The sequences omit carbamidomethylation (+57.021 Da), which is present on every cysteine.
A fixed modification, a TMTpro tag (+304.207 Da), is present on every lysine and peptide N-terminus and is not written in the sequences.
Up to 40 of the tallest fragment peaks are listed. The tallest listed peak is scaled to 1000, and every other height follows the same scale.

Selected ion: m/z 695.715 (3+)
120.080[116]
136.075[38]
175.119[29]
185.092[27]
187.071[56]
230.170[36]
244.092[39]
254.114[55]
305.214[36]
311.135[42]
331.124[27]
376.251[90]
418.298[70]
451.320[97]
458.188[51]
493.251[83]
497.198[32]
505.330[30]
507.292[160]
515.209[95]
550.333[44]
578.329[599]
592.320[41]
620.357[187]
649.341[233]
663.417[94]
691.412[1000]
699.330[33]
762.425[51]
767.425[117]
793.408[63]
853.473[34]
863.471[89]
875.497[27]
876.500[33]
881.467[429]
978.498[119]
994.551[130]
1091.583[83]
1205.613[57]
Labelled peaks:
120.080	F immonium
175.119	y1
305.214	intact tag
418.298	b1
493.251	y5
505.330	b2
592.320	y6
620.357	b3
649.341	y7
762.425	y8
767.425	b4
853.473	a5
863.471	y9
881.467	b5
978.498	y10
994.551	b6
1091.583	y11
First choice: LSDFNIIDTLGVGGFGR 0.99
PTMs: only the fixed ones | Chemical formula: C88[13C]7H150N22[15N]2O28 | Matched intensity: 40% | Bonds covered: 13 of 16 | Protein match: cGMP-dependent protein kinase 1 (Prkg1, P0C605) | Position in protein: 357-373

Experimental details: Origin (species): Mus musculus. Sample details: material: chondrocytes; extract: total protein (unenriched); fraction: 04. The digesting enzyme was trypsin. The peptides were measured on Orbitrap Fusion Lumos.